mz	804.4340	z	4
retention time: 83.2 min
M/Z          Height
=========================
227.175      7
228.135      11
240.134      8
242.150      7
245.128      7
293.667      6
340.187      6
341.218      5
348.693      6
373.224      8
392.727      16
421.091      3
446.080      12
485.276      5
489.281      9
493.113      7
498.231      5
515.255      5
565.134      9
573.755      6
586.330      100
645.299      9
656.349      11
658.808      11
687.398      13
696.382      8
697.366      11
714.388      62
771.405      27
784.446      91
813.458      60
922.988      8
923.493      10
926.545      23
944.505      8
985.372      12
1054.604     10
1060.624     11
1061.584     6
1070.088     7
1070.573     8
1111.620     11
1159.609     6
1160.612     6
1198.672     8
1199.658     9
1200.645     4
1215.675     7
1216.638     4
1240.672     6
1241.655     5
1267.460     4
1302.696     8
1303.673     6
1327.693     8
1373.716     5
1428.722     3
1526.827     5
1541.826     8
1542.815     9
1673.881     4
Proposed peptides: {"GTKPFKPLEQLMGVFPAASGNFLPPTWRK": "high"}
Modified residues: none
Elemental formula: C152H232N38O37S
Calculated monoisotopic mass: 3213.7161 Da
Precursor error: -2.9 ppm
Share of listed intensity explained: 39%
Backbone bonds with an ion: 11 of 28
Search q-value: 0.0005
Organism: Mus musculus
Peak assignments: int PAA at 240.134, int PLE at 340.187, int KPF at 373.224, y6++ at 392.727, int PAASGN at 498.231, y5 at 687.398, b13++ at 714.388, y14++ at 771.405, y6 at 784.446, y17++ at 922.988, y17++ 13C at 923.493, y25+++ at 944.505, b22++ at 1159.609, y10 at 1215.675, y11 at 1302.696, y12 at 1373.716, b14 at 1526.827, y14 at 1541.826, b15 at 1673.881

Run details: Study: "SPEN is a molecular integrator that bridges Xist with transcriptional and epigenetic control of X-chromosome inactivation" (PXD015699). The sample originates from Mus musculus. Sample conditions: material: nuclear extract; extract: GFP-trap immunoprecipitate. The sample was digested using trypsin. Fragmentation was carried out by HCD, with Q Exactive HF-X as the instrument.